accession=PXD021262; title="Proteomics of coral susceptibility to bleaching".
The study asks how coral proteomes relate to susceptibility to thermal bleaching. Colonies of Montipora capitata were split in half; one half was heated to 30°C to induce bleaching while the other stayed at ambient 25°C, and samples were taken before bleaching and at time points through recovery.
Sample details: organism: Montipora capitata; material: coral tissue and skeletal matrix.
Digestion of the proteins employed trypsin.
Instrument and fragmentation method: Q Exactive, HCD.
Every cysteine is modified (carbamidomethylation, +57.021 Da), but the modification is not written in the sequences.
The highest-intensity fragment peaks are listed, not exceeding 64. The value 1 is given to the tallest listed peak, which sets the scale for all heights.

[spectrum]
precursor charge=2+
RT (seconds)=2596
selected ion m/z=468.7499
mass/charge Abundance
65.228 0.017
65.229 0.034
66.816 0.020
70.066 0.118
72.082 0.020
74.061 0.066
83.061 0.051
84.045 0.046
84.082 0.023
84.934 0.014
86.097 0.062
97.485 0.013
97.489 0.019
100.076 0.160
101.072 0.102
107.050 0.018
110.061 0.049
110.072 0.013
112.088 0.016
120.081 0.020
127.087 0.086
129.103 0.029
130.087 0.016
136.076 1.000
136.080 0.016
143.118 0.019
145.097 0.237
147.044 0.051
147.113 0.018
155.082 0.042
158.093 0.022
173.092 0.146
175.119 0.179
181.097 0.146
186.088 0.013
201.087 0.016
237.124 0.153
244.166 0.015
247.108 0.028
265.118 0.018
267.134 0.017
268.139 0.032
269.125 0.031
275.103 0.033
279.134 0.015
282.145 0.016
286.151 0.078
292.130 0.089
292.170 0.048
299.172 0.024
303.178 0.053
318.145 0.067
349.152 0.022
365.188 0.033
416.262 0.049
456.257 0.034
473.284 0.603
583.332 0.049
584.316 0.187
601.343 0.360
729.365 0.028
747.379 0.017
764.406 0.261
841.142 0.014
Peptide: ATYQGLQR
Probability: 0.99
Modifications: none; Molecular formula: C40H65N13O13; Mass error: +3.0 ppm; Matched intensity: 75%; Measured neutral mass: 935.485 Da; Residues whose order the peaks leave open: A1-T2
Ions assigned: 74.061 T immonium, 84.045 Q-NH3 immonium, 86.097 L/I immonium, 101.072 Q immonium, 112.088 R-NH3 immonium, 136.076 Y immonium, 145.097 a2, 155.082 b2-H2O, 158.093 y1-NH3, 173.092 b2, 175.119 y1, 186.088 internal-QG, 237.124 internal-TY-CO, 247.108 internal-TY-H2O, 265.118 internal-TY, 286.151 y2-NH3, 292.130 internal-YQ, 299.172 internal-QGL, 303.178 y2, 318.145 b3-H2O, 349.152 internal-YQG, 416.262 y3, 456.257 y4-NH3, 473.284 y4, 584.316 y5-NH3, 601.343 y5, 747.379 y6-NH3, 764.406 y6